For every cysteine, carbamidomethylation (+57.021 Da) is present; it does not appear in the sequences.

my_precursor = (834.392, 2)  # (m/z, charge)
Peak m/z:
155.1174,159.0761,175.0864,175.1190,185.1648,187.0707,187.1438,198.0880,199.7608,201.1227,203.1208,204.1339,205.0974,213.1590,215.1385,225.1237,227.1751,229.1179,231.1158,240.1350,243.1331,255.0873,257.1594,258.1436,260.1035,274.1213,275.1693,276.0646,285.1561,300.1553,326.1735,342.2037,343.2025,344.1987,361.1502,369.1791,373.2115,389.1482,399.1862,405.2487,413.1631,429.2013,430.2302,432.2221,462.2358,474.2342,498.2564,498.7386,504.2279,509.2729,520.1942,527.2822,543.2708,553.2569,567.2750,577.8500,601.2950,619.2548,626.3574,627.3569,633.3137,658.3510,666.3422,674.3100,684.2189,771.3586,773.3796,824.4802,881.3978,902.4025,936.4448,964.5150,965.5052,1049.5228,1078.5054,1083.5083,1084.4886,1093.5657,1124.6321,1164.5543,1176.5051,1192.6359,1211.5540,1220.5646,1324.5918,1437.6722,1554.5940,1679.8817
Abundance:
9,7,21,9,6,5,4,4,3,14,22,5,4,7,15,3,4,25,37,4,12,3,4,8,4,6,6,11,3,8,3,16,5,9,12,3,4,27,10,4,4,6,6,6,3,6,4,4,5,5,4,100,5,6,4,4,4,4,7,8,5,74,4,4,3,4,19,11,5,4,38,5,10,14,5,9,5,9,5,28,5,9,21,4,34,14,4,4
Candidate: VMICDIYDPVTGER - 0.99
Mods: only the fixed ones | Calculated monoisotopic mass: 1666.7695 Da | Matched intensity: 38% | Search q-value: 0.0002 | Organism: Aquifex aeolicus | Precursor neutral mass: 1666.769 Da | Specificity: one end was not made by the enzyme | Order not fixed by the main ion series: V1-M2, P9-V10, T11-E13
Fragment ions: y1 (175.1190), a2 (203.1208), b2 (231.1158), internal-VTG-H2O (240.1350), internal-VTG (258.1436), b3 (344.1987), internal-ICD (389.1482), y4 (462.2358), b4 (504.2279), b5 (619.2548), y6 (658.3510), y7 (773.3796), y8 (936.4448), y9 (1049.5228), y10 (1164.5543), y11 (1324.5918), y12 (1437.6722)

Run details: The sample was prepared from Aquifex aeolicus. The sample: strain: VF5; material: cells; medium: SME mineral medium with thiosulfate under H2/CO2; time: late exponential phase; extract: total protein extract (5% SDS), S-Trap digestion. Digest: trypsin. Instrument: Q Exactive; fragmentation: HCD.